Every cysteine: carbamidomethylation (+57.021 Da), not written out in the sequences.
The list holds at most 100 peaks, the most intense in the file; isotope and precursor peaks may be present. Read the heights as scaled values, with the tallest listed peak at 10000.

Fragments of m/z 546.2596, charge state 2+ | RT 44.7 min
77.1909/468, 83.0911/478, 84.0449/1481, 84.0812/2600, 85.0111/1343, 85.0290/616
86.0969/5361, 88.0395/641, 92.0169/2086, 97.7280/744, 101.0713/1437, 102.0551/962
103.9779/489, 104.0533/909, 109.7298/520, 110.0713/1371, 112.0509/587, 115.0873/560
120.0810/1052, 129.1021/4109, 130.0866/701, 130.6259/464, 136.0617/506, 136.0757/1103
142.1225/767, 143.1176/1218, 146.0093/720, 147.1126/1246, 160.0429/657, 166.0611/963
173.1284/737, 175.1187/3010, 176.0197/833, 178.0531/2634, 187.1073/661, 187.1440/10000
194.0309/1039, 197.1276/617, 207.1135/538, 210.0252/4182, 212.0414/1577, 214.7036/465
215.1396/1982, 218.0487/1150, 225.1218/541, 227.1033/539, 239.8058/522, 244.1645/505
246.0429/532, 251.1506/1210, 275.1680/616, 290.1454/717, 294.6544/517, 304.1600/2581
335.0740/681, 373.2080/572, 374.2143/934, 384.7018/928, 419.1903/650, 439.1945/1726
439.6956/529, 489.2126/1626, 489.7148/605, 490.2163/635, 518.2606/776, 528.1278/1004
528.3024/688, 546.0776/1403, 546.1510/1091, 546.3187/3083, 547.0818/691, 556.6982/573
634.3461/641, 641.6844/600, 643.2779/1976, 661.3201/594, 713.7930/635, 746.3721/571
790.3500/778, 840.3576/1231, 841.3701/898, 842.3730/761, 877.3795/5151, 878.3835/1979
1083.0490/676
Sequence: TISFSHDER (99%)
Mass error: +0.3 ppm
Cleavages seen: 6 of 8
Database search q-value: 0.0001
From protein: GM21396p (tex, Q8MSF3)
Precursor neutral mass: 1090.505 Da
Residues whose order the peaks leave open: T1-I2, S5-H6
Identified fragments:
84.0449 Imm-E-H2O
86.0969 Imm-L/I
88.0395 Imm-D
102.0551 Imm-E
110.0713 Imm-H
120.0810 Imm-F
175.1187 y1
187.1440 a2
197.1276 b2-H2O
215.1396 b2
304.1600 y2
419.1903 y3
439.1945 y7^2
439.6956 y7^2 iso1
518.2606 b5-H2O
643.2779 y5
790.3500 y6
877.3795 y7
878.3835 y7 iso1

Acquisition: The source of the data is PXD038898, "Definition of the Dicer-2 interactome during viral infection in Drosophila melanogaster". The biological material was derived from Drosophila melanogaster. The protease used was trypsin. The experiment used Q Exactive as its mass spectrometer.